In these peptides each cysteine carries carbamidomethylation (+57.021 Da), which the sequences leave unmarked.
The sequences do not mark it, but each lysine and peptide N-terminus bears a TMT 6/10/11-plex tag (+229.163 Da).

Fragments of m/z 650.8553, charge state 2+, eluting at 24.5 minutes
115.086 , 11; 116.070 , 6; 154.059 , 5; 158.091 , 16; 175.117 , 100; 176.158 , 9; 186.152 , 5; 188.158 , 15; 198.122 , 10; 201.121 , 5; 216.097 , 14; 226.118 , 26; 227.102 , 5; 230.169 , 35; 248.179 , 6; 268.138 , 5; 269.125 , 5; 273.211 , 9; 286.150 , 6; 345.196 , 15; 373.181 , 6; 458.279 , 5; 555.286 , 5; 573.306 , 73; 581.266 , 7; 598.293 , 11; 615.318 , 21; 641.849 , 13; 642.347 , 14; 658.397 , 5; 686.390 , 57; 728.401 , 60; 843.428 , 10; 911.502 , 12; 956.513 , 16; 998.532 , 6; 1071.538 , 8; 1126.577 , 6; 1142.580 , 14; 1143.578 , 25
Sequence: DLDLPQSQR (confidence 0.99)
Elemental formula: C52[13C]4H94N15[15N]O19
Calculated mass: 1299.6986 Da
Error: -1.9 ppm
Protein: Chloroplast oxygen-evolving protein 3 (HaLaN_06397, A0A699Z683)
Position in protein: 81-89
Annotated peaks: 175.117 = y1 +R | 615.318 = y5 | 728.401 = y6 +L | 843.428 = y7 +D | 956.513 = y8 +L | 345.196 = b1 +D | 458.279 = b2 +L | 573.306 = b3 +D | 686.390 = b4 +L | 911.502 = b6 +PQ | 998.532 = b7 +S | 158.091 = y1-NH3 | 286.150 = y2-NH3 | 373.181 = y3-NH3 | 598.293 = y5-NH3 | 658.397 = a4 | 641.849 = prec-H2O++ | 642.347 = prec-NH3++ | 198.122 = internal PQ-CO | 216.097 = internal QS | 226.118 = internal PQ | 230.169 = intact tag

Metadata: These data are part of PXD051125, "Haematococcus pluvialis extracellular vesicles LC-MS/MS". EVs isolated from culture medium; proteins extracted with an exosome protein kit, reduced with DTT, alkylated with iodoacetamide, trypsin digested, C18 desalted, TMT labelled, HPLC fractionated, LC-MS/MS, MaxQuant. Sample details: organism: Haematococcus pluvialis; material: extracellular vesicles from culture medium; treatment: high light (350 µmol/m2/s) and sodium acetate (45 mM) stress; extract: exosome protein extraction kit, tryptic peptides; method: TMT labelling, HPLC fractionation, LC-MS/MS. Digestion: trypsin.